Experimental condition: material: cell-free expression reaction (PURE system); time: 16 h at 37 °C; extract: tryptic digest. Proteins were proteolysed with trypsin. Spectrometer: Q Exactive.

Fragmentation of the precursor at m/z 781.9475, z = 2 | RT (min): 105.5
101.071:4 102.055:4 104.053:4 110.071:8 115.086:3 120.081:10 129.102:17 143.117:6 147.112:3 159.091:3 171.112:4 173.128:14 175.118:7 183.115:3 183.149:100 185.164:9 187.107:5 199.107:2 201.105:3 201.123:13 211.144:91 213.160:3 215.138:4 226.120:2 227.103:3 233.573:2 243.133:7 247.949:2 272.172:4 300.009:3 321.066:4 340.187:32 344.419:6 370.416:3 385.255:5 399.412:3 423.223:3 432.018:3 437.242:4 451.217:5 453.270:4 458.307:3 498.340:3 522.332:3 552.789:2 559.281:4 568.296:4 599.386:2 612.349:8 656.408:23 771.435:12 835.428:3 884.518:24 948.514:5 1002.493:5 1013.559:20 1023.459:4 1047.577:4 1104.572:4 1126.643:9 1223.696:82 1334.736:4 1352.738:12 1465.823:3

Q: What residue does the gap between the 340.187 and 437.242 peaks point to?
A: Observed difference: 97.055. Matching residue: proline (P). Residue mass: 97.053.

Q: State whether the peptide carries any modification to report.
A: The answer is no.

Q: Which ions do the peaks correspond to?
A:
102.055 Imm-E
175.118 y1
183.149 a2
199.107 int(EP-28)
211.144 b2
215.138 int(TL)
227.103 int(EP)
243.133 int(LE)
272.172 y2
340.187 b3
385.255 y3
437.242 b4
453.270 int(LEPL)
498.340 y4
568.296 int(PLEID)
599.386 y5
612.349 y11^2+
656.408 y6
771.435 y7
884.518 y8
1013.559 y9
1126.643 y10
1223.696 y11
1334.736 y12-18
1352.738 y12
1465.823 y13

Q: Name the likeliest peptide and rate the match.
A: PLEPLEIDGTLLPR
ID confidence: 99%

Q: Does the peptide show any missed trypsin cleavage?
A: No site was missed.

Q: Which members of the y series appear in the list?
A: y1, y2, y3, y4, y5, y6, y7, y8, y9, y10, y11, y12 and y13.